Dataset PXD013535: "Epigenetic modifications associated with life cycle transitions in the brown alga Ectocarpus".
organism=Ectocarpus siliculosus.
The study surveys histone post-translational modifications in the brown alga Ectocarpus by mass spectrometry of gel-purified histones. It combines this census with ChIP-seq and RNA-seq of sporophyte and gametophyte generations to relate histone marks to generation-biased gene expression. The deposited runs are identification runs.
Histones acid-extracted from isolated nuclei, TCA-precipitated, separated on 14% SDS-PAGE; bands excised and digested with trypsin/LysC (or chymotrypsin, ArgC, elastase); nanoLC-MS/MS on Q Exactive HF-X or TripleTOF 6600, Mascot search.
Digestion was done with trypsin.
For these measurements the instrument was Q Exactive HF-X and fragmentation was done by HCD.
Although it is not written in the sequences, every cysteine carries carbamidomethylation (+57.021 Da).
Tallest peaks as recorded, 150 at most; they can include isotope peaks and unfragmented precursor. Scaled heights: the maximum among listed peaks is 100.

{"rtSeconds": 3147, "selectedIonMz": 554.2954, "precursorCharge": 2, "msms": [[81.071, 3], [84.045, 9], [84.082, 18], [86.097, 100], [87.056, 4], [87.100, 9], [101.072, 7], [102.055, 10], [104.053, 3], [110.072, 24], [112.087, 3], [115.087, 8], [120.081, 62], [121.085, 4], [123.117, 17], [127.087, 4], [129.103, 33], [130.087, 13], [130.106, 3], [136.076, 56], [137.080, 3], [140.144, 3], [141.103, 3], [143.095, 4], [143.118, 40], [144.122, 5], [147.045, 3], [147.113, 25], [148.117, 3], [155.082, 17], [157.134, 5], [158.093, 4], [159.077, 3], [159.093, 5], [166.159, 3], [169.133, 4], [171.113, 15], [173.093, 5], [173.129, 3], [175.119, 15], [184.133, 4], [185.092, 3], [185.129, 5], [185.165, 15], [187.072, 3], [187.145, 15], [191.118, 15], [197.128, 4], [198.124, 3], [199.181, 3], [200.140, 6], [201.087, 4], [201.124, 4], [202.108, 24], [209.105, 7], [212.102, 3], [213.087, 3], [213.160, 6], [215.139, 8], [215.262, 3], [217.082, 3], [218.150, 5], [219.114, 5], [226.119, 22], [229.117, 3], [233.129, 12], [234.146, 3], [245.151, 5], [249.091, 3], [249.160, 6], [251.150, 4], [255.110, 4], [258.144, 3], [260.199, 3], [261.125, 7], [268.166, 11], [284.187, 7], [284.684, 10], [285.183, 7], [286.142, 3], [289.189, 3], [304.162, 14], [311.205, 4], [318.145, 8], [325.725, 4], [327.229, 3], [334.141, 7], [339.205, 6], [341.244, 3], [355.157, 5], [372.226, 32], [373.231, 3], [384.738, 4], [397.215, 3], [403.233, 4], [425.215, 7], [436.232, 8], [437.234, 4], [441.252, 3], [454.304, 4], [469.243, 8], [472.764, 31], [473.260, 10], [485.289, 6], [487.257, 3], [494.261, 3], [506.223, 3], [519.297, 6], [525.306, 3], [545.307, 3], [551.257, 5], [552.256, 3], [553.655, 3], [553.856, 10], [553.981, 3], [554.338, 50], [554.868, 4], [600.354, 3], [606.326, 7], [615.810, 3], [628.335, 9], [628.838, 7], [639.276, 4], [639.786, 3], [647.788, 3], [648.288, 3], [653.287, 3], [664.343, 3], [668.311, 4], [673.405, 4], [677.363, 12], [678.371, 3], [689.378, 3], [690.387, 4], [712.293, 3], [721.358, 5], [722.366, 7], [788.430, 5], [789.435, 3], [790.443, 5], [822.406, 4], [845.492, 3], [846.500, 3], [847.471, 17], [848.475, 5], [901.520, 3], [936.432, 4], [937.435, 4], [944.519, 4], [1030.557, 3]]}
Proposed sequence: YPGLASFPQK
Probability: 0.99
Alternatives: none found
Mods: none | Elemental formula: C53H78N12O14 | Calculated monoisotopic mass: 1106.5760 Da | Explained intensity: 41% | Cleavages seen: 8 of 9 | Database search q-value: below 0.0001 | From protein: plant cystathionine gamma-synthase (CGL, D8LJS6) | Location: 291-300 | Measured neutral mass: 1106.576 Da
Fragment ions: immonium Q-NH3 at 84.045, immonium K-NH3 at 84.082, immonium L/I at 86.097, immonium L/I+i at 87.100, immonium Q at 101.072, immonium F at 120.081, immonium F+i at 121.085, y1-H2O at 129.103, y1-NH3 at 130.087, y1-H2O+i at 130.106, immonium Y at 136.076, immonium Y+i at 137.080, y1 at 147.113, y1+i at 148.117, a2 at 233.129, y2-NH3 at 258.144, b2 at 261.125, PGL internal at 268.166, b3 at 318.145, PGLA internal at 339.205, y3 at 372.226, y3+i at 373.231, y9^2 at 472.764, y4 at 519.297, y5 at 606.326, y6 at 677.363, y6+i at 678.371, y7 at 790.443, y8 at 847.471, y8+i at 848.475, y9 at 944.519